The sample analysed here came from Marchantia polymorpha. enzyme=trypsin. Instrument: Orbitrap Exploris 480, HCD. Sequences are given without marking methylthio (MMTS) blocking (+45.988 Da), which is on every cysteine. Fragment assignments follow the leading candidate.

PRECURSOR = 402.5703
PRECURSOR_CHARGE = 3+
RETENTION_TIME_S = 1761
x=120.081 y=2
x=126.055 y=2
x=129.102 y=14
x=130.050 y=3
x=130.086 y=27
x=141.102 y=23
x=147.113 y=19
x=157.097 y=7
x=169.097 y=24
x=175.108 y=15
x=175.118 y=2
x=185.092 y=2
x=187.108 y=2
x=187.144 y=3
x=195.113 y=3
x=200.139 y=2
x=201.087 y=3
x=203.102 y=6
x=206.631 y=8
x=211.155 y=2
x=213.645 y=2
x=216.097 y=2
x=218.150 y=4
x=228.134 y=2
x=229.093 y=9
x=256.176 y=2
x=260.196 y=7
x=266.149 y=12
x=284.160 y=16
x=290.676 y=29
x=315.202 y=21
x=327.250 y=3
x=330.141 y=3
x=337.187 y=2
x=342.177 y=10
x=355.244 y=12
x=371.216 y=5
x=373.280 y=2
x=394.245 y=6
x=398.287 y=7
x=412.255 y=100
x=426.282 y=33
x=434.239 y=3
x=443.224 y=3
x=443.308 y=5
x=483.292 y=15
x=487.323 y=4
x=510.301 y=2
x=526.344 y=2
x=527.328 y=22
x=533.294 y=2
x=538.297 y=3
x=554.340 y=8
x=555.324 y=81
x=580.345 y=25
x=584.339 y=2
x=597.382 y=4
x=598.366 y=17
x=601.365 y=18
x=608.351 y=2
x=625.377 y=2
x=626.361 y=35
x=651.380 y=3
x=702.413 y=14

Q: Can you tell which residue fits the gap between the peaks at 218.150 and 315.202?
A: A difference of 97.052 is observed; it matches proline (P), residue mass 97.053.

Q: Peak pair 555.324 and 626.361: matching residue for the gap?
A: The residue matching the gap of 71.037 is alanine (A), residue mass 71.037.

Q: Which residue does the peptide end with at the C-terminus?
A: Lysine, symbol K.

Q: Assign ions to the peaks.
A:
- y(1), 147.113
- y(2), 218.150
- y(3), 315.202
- y(4), 412.255
- y(4)++, 206.631
- y(5), 483.292
- y(6), 580.345
- y(6)++, 290.676
- y(7), 651.380
- b(2), 256.176
- b(3), 355.244
- b(4), 426.282
- b(4)++, 213.645
- b(5), 555.324
- b(6), 626.361
- y(1)-H2O, 129.102
- y(1)-NH3, 130.086
- y(2)-H2O, 200.139
- y(4)-H2O, 394.245
- b(2)-NH3++, 120.081
- b(5)-NH3, 538.297
- b(6)-H2O, 608.351
- a(3), 327.250
- a(4), 398.287
- a(5), 527.328
- a(6), 598.366
- int(AP-CO), 141.102
- int(AP), 169.097
- int(PP), 195.113
- int(AQ(deam)), 201.087
- int(PAP), 266.149
- int(APAP), 337.187
- int(PAPPA), 434.239

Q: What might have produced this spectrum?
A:
- RVVAQ(deam)APAPPAK - 0.99

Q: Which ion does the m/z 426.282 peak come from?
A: For m/z 426.282, the assignment is b(4): the first 4 residues (RVVA), charge 1+.

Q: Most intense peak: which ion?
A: At m/z 412.255 the ion is y(4), which denotes the last 4 residues (PPAK), charge 1+.